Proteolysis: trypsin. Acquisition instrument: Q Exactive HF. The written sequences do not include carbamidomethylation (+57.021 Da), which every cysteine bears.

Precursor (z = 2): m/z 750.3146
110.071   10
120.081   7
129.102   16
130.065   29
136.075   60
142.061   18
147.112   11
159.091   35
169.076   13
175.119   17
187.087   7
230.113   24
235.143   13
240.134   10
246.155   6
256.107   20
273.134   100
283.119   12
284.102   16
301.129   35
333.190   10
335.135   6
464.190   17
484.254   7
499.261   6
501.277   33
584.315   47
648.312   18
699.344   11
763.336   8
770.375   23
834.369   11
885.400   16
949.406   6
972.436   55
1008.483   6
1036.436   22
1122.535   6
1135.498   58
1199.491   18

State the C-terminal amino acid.
Arginine (R)

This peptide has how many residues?
The peptide has 13 residues.

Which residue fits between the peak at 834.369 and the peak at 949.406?
The interval measures 115.037 and matches aspartate (D), residue mass 115.027.

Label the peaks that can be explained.
y1+ at 175.119 | y2+ at 246.155 | y3+ at 333.190 | y5+ at 501.277 | y6+ at 648.312 | y7+ at 763.336 | y8+ at 834.369 | y9+ at 949.406 | y10+ at 1036.436 | y11+ at 1199.491 | b2+ at 301.129 | b3+ at 464.190 | y5-NH3+ at 484.254 | y6-CH4SO+ at 584.315 | y7-CH4SO+ at 699.344 | y8-CH4SO+ at 770.375 | y9-CH4SO+ at 885.400 | y10-CH4SO+ at 972.436 | y11-CH4SO+ at 1135.498 | b2-H2O+ at 283.119 | b2-NH3+ at 284.102 | a2+ at 273.134 | int. ASA at 230.113 | Imm-Y at 136.075 | Imm-W at 159.091

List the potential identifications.
NWYSDADM[Oxidation]PASAR - 99%

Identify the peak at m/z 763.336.
The peak at m/z 763.336 belongs to y7+, i.e. the last 7 residues (DMPASAR), charge 1+.

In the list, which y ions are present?
y1, y2, y3, y5, y6, y7, y8, y9, y10 and y11.

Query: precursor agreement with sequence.
We calculate m/z 750.3146, so the error is 0.0 ppm.

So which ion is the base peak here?
The peak at m/z 273.134 comes from a2+, that is, the first 2 residues (NW), charge 1+, minus CO.